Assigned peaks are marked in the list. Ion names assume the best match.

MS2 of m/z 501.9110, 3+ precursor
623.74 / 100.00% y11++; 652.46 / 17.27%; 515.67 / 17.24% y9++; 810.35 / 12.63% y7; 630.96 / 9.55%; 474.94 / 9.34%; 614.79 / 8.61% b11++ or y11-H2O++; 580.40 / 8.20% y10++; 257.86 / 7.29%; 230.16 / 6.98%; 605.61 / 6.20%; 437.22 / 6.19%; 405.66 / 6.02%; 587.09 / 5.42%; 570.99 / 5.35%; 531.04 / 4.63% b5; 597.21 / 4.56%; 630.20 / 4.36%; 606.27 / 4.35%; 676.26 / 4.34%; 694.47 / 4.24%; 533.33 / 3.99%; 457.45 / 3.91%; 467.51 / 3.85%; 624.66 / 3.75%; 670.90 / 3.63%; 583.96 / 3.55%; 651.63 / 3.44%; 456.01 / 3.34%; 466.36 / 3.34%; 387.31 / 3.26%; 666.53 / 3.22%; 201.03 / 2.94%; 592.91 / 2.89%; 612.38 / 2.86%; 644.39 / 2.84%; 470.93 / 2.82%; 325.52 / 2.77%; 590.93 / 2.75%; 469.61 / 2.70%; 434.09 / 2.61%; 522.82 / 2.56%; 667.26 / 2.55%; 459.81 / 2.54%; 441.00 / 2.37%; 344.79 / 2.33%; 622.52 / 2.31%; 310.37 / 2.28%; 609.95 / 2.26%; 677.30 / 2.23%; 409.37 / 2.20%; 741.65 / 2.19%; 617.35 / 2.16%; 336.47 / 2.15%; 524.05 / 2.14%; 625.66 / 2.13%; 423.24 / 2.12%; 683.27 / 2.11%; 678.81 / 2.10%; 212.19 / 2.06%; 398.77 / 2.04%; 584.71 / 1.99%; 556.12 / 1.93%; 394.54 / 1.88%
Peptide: [Carbamidomethyl]-SLSEGYPTAQHEK
Estimated confidence: 0.65
Lower-ranked matches: none
Measured neutral mass: 1502.711 Da

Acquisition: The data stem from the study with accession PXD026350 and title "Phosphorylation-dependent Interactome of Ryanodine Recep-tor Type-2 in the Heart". Material from Mus musculus was analysed. The study maps proteins that bind the cardiac ryanodine receptor RyR2 in mouse ventricles and asks how phosphorylation at serine 2814 changes these interactions. Wild-type ventricular lysates were pulled down with anti-RyR2 antibody, IgG isotype control or beads only. Parallel anti-RyR2 pull-downs were done from wild-type, S2814A (non-phosphorylatable) and S2814D (phosphomimetic) knock-in mice. Sample conditions: material: heart ventricle lysate. The digestion used trypsin. Acquisition: CID on LTQ Orbitrap Discovery. Fragment masses are of low resolution, good to about 0.5 m/z.